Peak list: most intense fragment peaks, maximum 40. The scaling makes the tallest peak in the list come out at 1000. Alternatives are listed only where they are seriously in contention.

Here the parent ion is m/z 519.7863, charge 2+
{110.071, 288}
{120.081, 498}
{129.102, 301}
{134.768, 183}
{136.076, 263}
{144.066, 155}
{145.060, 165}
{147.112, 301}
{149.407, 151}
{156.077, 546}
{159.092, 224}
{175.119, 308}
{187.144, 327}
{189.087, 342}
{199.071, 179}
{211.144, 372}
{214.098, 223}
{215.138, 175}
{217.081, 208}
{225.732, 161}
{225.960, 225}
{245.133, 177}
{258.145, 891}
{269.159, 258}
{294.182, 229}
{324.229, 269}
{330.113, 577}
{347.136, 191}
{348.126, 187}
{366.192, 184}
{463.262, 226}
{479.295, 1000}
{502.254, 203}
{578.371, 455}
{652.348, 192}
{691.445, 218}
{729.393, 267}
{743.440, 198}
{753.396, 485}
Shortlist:
- DTMIVPLLH | firm, 99%
Modifications: none; Molecular formula: C47H79N11O13S; Theoretical neutral mass: 1037.5580 Da; Precursor error: +0.1 ppm; Intensity explained: 38%; Bond coverage: 6 of 8; Cleavage: one end was not made by the enzyme; Order not fixed by the main ion series: D1-T2, P6-L7
Fragment matches: y1+ +H (156.077) | y2+ +L (269.159) | y4+ +PL (479.295) | y5+ +V (578.371) | y6+ +I (691.445) | b2+ +DT (217.081) | b3+ +M (348.126) | b2-H2O+ (199.071) | b3-H2O+ (330.113) | a2+ (189.087) | int(PLL) (324.229) | imm H (110.071)

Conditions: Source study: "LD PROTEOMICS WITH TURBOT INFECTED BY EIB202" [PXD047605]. Sample from Scophthalmus maximus. Sample conditions: material: liver lipid droplets; time: 48 hours post-injection; treatment: PBS injection (control). The digesting enzyme was trypsin. Fragmentation was carried out by HCD, with Q Exactive HF as the instrument.